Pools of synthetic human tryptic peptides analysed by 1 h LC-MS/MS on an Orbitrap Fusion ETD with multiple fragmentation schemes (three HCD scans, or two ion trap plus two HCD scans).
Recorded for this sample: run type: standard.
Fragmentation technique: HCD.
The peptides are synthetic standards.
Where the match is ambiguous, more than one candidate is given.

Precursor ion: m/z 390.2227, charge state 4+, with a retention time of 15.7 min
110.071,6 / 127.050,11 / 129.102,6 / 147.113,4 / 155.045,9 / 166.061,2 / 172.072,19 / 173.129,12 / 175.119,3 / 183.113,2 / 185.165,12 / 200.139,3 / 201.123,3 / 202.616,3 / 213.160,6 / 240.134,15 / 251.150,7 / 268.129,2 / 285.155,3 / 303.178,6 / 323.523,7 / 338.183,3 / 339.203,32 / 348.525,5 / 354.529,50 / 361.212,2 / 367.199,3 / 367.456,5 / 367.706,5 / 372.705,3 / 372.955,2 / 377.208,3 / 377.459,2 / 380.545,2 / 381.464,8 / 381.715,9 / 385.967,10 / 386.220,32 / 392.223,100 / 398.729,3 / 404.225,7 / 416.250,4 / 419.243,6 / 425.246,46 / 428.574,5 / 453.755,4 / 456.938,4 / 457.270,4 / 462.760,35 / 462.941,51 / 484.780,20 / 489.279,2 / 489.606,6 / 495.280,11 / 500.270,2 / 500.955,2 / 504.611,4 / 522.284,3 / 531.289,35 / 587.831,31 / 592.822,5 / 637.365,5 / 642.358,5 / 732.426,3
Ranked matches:
1. GNLVLHQRVHTGAR 99%
Modified residues: none
Calculated mass: 1556.8648 Da
Mass error: -2.0 ppm
Intensity explained: 67%
Bonds covered: 10 of 13
Order not shown by the fragments: R8-H10, G12-A13
Interpreted peaks:
* 110.071 = immonium H
* 155.045 = b2-NH3
* 172.072 = b2
* 175.119 = y1
* 185.165 = int LV-CO
* 202.616 = y4^2+
* 213.160 = int LV
* 251.150 = int LH
* 268.129 = b3-NH3
* 285.155 = b3
* 303.178 = y3
* 338.183 = int VHT
* 354.529 = y9^3+
* 367.199 = b4-NH3
* 381.715 = b7^2+
* 385.967 = p-NH3^4+
* 392.223 = y10^3+
* 398.729 = y7^2+
* 404.225 = y4
* 419.243 = b11^3+
* 425.246 = y11^3+
* 453.755 = y8-H2O^2+
* 462.760 = y8^2+
* 462.941 = y12^3+
* 500.955 = y13^3+
* 522.284 = y9-H2O^2+
* 531.289 = y9^2+
* 587.831 = y10^2+
* 637.365 = y11^2+